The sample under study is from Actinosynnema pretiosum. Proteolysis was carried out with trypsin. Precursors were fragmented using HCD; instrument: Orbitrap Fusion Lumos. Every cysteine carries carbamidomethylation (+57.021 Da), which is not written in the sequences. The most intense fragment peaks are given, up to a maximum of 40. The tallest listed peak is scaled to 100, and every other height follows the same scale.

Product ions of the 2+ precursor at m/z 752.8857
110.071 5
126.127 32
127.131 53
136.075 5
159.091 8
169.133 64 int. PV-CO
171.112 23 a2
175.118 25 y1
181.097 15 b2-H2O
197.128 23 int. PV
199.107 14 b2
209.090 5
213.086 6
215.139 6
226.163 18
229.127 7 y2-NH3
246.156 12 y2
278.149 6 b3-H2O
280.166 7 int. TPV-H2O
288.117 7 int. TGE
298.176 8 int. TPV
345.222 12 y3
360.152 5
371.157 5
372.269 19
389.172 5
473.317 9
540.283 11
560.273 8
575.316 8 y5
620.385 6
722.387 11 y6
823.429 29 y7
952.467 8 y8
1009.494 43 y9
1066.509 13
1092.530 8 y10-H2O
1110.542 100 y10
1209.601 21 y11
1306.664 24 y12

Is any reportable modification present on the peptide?
Negative.

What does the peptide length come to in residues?
Residues: 14.

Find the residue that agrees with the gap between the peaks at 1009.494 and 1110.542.
Here the gap is 101.048, a match for threonine (T) with its residue mass of 101.048.

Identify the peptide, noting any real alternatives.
{"PTPVTGETFTEVAR": "secure"}